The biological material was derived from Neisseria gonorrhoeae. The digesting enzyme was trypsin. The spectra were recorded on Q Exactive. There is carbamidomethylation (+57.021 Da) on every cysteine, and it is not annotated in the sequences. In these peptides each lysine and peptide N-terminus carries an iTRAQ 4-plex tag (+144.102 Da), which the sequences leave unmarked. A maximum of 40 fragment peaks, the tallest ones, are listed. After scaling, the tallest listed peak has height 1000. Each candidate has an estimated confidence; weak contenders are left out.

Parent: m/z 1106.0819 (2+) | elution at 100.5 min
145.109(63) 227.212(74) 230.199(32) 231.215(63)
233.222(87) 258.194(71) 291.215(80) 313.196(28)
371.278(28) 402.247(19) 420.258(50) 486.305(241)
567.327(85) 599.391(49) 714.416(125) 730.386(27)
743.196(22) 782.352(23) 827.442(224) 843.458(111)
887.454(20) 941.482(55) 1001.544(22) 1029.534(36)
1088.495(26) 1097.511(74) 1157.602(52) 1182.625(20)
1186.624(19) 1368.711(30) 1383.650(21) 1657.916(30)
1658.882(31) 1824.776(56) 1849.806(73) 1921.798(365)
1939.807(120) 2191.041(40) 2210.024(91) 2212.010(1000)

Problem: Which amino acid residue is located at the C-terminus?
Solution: Residue: lysine (K).

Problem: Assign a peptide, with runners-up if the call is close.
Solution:
* LIDIDEWQINPYFEK [near certain]

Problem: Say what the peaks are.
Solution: 486.305 [b3], 827.442 [y5], 714.416 [b5], 843.458 [b6], 567.327 [y3], 291.215 [y1], 258.194 [b1], 145.109 [tag ion], 941.482 [y6], 1157.602 [b8], 420.258 [y2], 599.391 [b4], 1029.534 [b7], 230.199 [a1], 1368.711 [y9], 371.278 [b2], 730.386 [y4], 1001.544 [a7], 1182.625 [y8], 402.247 [y2-18]

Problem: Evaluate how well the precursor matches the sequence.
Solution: Computed m/z 1106.0824, giving -0.5 ppm error.

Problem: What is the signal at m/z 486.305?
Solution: The ion at m/z 486.305 is b3, corresponding to the first 3 residues (LID), charge 1+.

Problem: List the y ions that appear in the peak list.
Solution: y1, y2, y3, y4, y5, y6, y8 and y9.